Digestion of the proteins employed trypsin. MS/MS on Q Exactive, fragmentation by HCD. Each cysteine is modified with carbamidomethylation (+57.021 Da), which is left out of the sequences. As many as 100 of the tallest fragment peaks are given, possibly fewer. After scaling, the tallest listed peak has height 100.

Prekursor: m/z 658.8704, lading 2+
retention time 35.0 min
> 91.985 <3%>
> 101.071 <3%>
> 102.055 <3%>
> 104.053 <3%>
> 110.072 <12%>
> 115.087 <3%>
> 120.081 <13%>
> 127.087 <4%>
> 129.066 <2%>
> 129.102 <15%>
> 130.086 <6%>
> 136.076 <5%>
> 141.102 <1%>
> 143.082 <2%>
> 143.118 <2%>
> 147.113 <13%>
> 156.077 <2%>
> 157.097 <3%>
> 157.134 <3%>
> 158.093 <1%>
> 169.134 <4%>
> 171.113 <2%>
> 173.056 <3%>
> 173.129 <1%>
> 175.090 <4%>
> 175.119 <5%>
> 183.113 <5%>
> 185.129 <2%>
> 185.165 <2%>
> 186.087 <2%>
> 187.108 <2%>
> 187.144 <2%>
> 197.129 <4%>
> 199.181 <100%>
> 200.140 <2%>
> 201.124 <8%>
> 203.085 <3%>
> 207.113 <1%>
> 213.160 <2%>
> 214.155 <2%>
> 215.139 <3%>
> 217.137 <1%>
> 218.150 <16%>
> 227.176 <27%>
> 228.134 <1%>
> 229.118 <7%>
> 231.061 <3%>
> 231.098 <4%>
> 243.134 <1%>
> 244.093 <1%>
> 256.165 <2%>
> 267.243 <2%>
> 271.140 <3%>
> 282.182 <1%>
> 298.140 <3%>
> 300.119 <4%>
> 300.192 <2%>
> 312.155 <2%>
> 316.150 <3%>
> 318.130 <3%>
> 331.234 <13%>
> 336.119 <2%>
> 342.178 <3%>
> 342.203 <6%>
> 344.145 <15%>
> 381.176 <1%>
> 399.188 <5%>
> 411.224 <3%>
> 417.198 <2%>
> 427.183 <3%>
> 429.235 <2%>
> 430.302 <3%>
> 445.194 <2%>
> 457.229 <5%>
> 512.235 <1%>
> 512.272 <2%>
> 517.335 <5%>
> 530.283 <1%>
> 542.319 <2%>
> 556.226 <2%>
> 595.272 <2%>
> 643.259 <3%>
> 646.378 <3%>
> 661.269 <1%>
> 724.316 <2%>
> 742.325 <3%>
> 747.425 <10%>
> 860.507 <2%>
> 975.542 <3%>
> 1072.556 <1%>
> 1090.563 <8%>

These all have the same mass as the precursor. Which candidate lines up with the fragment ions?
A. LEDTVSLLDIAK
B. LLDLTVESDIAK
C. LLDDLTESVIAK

The answer is C.

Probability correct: 0.99
Matched peaks: 102.055 = immonium E; 129.102 = y1-H2O; 130.086 = y1-NH3; 147.113 = y1; 157.134 = int IA-CO; 185.129 = int IA; 185.165 = int VI-CO; 187.108 = int SV; 187.144 = int LT-CO; 197.129 = int LT-H2O; 199.181 = a2; 200.140 = y2-H2O; 201.124 = y2-NH3; 213.160 = int VI; 215.139 = int LT; 218.150 = y2; 227.176 = b2; 229.118 = int LD; 231.061 = int DD; 231.098 = int TE; 282.182 = int SVI-H2O; 298.140 = int ESV-H2O; 300.119 = int TES-H2O; 300.192 = int SVI; 316.150 = int ESV; 318.130 = int TES; 331.234 = y3; 342.203 = b3; 344.145 = int LDD; 417.198 = int TESV; 429.235 = a4; 430.302 = y4; 445.194 = int DDLT; 457.229 = b4; 517.335 = y5; 646.378 = y6; 747.425 = y7; 860.507 = y8; 975.542 = y9; 1072.556 = y10-H2O; 1090.563 = y10